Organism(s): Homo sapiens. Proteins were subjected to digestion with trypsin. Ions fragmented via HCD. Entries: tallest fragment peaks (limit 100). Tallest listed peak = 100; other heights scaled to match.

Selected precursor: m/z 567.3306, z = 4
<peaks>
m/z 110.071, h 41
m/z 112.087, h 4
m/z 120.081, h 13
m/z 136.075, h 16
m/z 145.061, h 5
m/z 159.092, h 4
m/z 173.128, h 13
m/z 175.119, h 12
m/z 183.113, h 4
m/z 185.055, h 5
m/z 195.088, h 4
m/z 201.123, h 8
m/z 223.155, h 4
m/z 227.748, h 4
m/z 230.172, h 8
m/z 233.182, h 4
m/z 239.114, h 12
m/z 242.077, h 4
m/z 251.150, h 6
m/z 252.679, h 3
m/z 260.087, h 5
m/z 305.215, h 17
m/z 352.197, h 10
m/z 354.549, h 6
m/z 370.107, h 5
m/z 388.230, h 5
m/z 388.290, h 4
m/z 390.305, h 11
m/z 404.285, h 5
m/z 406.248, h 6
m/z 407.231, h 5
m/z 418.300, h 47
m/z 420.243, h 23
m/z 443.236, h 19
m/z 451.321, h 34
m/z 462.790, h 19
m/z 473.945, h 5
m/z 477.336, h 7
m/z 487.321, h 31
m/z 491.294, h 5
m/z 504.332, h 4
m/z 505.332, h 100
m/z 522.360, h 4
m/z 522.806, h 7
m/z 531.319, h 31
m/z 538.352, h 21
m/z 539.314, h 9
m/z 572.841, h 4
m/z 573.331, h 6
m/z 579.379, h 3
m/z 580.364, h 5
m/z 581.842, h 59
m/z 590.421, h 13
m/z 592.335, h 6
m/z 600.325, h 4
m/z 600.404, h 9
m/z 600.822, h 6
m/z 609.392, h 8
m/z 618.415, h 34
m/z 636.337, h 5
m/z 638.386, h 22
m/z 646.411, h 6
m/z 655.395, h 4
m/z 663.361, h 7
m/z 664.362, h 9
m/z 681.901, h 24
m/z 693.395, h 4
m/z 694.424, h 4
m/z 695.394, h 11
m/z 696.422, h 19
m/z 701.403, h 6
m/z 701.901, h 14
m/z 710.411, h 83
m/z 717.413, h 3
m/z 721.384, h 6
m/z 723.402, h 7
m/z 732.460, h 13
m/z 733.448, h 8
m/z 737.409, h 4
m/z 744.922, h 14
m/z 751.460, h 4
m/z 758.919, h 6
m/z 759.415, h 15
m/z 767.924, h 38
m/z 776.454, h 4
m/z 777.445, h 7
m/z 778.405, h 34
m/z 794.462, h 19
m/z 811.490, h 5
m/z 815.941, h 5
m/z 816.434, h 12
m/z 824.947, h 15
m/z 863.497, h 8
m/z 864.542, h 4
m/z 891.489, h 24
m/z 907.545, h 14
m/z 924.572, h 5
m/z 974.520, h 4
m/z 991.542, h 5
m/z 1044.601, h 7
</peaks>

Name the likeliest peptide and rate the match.
[+304.2071]-LSLNN[+0.9840]GSITHLVIRPNGR
Confidence: confident
Next best: nothing close

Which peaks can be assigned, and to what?
175.119: y1; 443.236: y4; 811.490: y7; 406.248: y7(2+); 924.572: y8; 462.790: y8(2+); 531.319: y9(2+); 354.549: y9(3+); 581.842: y10(2+); 388.230: y10(3+); 638.386: y11(2+); 681.901: y12(2+); 710.411: y13(2+); 473.945: y13(3+); 767.924: y14(2+); 824.947: y15(2+); 418.300: b1; 505.332: b2; 618.415: b3; 732.460: b4; 991.542: b7; 695.394: y6-NH3; 794.462: y7-NH3; 907.545: y8-NH3; 1044.601: y9-NH3; 522.806: y9-NH3(2+); 572.841: y10-H2O(2+); 573.331: y10-NH3(2+); 701.403: y13-H2O(2+); 701.901: y13-NH3(2+); 758.919: y14-H2O(2+); 759.415: y14-NH3(2+); 815.941: y15-H2O(2+); 816.434: y15-NH3(2+); 487.321: b2-H2O; 600.404: b3-H2O; 390.305: a1; 477.336: a2; 590.421: a3; 145.061: int. GS; 173.128: int. SL-CO; 183.113: int. SL-H2O; 201.123: int. SL; 223.155: int. HL-CO; 239.114: int. TH; 242.077: int. N[+0.9840]GS-H2O; 251.150: int. HL; 260.087: int. N[+0.9840]GS; 352.197: int. ITH; 110.071: imm(H); 112.087: imm(R-NH3); 305.215: whole tag

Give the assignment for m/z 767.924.
The ion y14(2+) gives the peak at m/z 767.924; it corresponds to the last 14 residues (NGSITHLVIRPNGR), charge 2+.

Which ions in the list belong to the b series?
b1, b2, b3, b4 and b7.

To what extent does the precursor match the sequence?
The theoretical m/z is 567.3292, which gives an error of +2.4 ppm.